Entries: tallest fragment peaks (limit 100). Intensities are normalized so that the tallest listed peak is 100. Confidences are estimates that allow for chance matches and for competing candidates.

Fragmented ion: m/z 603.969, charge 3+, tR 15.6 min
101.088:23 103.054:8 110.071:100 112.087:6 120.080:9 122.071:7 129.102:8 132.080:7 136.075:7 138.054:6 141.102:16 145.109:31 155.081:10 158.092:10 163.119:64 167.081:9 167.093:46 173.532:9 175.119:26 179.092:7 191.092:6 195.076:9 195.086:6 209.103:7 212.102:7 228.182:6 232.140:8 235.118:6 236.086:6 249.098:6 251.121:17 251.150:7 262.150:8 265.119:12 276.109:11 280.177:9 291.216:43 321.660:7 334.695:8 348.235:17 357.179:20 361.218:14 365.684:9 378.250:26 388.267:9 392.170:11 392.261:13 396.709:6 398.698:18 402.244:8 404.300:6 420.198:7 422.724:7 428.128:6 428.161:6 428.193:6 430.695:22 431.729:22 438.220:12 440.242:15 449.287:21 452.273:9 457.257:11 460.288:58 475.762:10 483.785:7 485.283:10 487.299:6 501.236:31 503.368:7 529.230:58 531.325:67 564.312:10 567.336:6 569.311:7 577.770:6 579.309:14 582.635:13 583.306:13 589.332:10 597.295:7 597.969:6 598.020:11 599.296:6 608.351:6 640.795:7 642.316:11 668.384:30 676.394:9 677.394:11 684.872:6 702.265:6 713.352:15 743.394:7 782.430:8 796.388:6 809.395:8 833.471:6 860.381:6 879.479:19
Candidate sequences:
1) (+144.10)-SC(+57.02)HLAM(+15.99)APNHAVVSR (prob. 99%)
Elemental formula: C72[13C]3H124N25[15N]O22S2
From protein: Lactotransferrin (LTF, P02788)
Protein positions: 607-621
Protein's organism: Homo sapiens
Residues the ladder does not order: none
Peaks accounted for:
imm. H 110.071
imm. R-NH3 112.087
intact tag 145.109
y1-NH3 158.092
y1 175.119
int. HA 209.103
int. PN 212.102
b1 232.140
int. HL 251.150
y2 262.150
b3++ 265.119
b4++ 321.660
y6++ 334.695
b5++ 357.179
y3 361.218
b2 392.170
int. APNH 420.198
b6++ 430.695
y8-NH3++ 431.729
y8++ 440.242
y4 460.288
y9++ 475.762
a3 501.236
b3 529.230
y5 531.325
prec-CH4SO+++ 582.635
prec-H2O+++ 597.969
b4 642.316
y6 668.384
b5 713.352
y7 782.430
b6-CH4SO 796.388
b14-H2O++ 809.395
b6 860.381
y8 879.479

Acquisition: The sample was prepared from Homo sapiens. Conditions of this sample: material: brain vessel tissue; groups in itraq mix: control and three intracranial aneurysm subgroups (pooled). The peptides come from proteins digested with trypsin. The instrument in this experiment was LTQ Orbitrap; ions were fragmented by HCD.